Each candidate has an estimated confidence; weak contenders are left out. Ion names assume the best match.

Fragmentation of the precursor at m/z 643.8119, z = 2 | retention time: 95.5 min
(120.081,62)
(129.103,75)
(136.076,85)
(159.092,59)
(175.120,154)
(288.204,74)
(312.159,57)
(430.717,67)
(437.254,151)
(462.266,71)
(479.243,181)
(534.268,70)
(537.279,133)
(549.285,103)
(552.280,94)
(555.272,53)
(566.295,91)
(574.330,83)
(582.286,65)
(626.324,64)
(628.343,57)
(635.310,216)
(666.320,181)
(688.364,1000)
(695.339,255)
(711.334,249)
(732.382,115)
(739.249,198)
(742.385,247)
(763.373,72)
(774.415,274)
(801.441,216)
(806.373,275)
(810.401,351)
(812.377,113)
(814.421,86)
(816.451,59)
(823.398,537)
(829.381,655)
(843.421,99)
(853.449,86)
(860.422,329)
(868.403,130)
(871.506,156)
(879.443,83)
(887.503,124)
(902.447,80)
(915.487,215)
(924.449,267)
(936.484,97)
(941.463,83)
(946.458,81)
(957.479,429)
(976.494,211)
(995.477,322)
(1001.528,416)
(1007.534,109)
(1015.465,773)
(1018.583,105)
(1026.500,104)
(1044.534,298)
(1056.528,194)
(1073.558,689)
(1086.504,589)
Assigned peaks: 1015.465 [y7+], 829.381 [y6+], 1086.504 [y8+], 666.320 [y5+], 175.120 [y1+], 437.254 [y3+], 552.280 [y4+], 136.076 [Imm-Y], 534.268 [y4-H2O+], 159.092 [Imm-W]
Plausible peptides: {"VTAWYNDVYR": 0.99}
Chemical formula: C60H83N15O17
Theoretical neutral mass: 1285.6091 Da
Precursor mass error: +0.1 ppm
Bonds covered: 7 of 9
Source protein: Non-specific serine/threonine protein kinase (BN1205_015350, B9Q562)
Species: Toxoplasma gondii
Precursor neutral mass: 1285.609 Da
Residues the ladder does not order: V1-T2, V8-Y9
Apparently also in the isolation window: TLTHEEVNALQEEVYR (3+), giving 566.295 [y4+], 582.286 [b5+], 695.339 [y5+], 711.334 [b6+], 810.401 [b7+], 823.398 [y6+], 924.449 [b8+], 936.484 [y7+], 995.477 [b9+]

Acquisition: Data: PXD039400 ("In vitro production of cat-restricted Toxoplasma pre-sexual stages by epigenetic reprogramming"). The study covers Homo sapiens and Toxoplasma gondii RH. Protease used: trypsin. The instrument used was Q Exactive HF.